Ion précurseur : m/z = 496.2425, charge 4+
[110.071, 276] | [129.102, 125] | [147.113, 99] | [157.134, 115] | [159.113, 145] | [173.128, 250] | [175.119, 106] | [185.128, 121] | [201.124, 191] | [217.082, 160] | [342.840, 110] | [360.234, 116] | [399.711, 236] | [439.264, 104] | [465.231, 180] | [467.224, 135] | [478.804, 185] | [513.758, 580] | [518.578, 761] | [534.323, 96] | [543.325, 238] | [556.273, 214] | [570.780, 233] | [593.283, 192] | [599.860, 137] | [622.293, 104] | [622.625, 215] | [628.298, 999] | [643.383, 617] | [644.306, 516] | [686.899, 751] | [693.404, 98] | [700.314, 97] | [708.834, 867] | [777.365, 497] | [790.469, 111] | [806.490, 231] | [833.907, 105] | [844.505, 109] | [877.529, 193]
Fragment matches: 708.834 [y12^2]; 518.578 [y13^3]; 513.758 [y9^2]; 644.306 [y11^2]; 777.365 [y13^2]; 110.071 [imm. H]; 399.711 [y7^2]; 570.780 [y10^2]; 556.273 [y14^3]; 465.231 [y8^2]; 217.082 [SE internal]; 159.113 [a2]; 467.224 [SELH internal]; 342.840 [y9^3]; 175.119 [y1]; 833.907 [y14^2]; 700.314 [y12-17^2]
Candidate peptides:
  VSELHEFNPMLGHRGCR: firm
Theoretical neutral mass: 1980.9411 Da
Precursor error: -0.1 ppm
Cleavages seen: 9 of 16
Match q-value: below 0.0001
From protein: Pyruvate, phosphate dikinase (Amuc_1974, B2UNS1)
Species: Akkermansia muciniphila
Precursor neutral mass: 1980.941 Da
Residues the ladder does not order: V1-E3, L11-C16
Apparently also in the isolation window: IAINRYLK (2+, m/z 495.81): 147.113 [y1]; 185.128 [b2]; 693.404 [y5]; 806.490 [y6]; 844.505 [b7]; 877.529 [y7]

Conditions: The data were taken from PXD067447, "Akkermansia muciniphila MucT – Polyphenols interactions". The sample was sourced from Akkermansia muciniphila ATCC BAA-835. Sample details: strain: MucT (ATCC BAA-835); material: cells; medium: basal medium; treatment: vehicle control; time: 12 h. Protease used: trypsin. The peptide ions were fragmented by HCD; the mass spectrometer was Orbitrap Exploris 480.